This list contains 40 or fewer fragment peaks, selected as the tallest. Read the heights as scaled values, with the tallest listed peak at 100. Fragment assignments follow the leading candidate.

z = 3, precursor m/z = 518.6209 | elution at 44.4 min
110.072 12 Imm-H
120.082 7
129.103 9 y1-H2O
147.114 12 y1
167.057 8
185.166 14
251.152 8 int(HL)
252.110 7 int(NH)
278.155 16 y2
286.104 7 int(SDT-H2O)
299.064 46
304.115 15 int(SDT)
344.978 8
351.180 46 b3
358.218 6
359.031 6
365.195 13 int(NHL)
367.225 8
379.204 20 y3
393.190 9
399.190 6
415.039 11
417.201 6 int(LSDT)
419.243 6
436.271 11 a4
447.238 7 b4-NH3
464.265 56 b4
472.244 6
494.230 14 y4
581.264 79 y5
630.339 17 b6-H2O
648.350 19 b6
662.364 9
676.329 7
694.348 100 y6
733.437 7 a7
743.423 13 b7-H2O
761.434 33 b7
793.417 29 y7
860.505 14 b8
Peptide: VNHLPSLVLSDTMK
Posterior probability: 99%
Chemical formula: C68H116N18O21S; Calculated mass: 1552.8283 Da; Mass error: +8.1 ppm; Intensity explained: 78%; Protein: Coiled-coil domain-containing protein 117 (CCDC117, Q8IWD4); Taxon: Homo sapiens; Residues whose order the peaks leave open: V1-H3, P5-S6

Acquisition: Sample species: Homo sapiens. Precursor fragmentation: HCD.